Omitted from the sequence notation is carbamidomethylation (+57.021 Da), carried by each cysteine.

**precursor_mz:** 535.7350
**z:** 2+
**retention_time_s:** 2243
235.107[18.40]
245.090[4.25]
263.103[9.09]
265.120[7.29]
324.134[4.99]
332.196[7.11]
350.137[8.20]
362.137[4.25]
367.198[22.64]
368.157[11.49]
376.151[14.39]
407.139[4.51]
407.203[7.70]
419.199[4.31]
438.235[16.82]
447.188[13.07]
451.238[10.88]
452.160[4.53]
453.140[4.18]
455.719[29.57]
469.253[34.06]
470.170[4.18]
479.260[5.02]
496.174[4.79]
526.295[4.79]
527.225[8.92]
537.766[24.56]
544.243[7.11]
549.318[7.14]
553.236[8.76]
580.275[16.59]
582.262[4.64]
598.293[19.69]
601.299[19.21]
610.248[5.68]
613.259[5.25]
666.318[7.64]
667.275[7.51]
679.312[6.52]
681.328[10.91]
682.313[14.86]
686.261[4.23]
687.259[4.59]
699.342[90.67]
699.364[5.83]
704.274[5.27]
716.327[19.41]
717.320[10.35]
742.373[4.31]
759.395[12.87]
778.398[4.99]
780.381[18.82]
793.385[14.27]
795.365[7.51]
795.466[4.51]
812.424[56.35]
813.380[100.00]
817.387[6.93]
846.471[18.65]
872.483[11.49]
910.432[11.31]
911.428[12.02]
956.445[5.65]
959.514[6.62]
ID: CPPDYAYGK
Probability: 99%
PTMs: only the fixed ones
Monoisotopic mass: 1069.4539 Da
Matched intensity: 37%
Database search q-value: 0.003
Measured neutral mass: 1069.455 Da
Cleavage: one end was not made by the enzyme
Peak annotations:
ion	m/z
internal DYA	350.137
y3	367.198
internal PDY	376.151
y4	438.235
internal PDYA	447.188
b4-18	452.160
y8^2+	455.719
b4	470.170
prec-17^2+	527.225
internal PPDYA	544.243
y5	601.299
internal PDYAY	610.248
internal PDYAYG	667.275
b6-18	686.261
b6	704.274
y6	716.327
y7-18	795.365
y7	813.380
y8	910.432
y8 M+1	911.428

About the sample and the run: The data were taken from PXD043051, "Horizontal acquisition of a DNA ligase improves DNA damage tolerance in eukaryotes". The sample was prepared from Adineta vaga. Experimental condition: material: whole animal soluble protein extract. Proteolytic enzyme: trypsin. Mass spectrometer used: timsTOF Pro.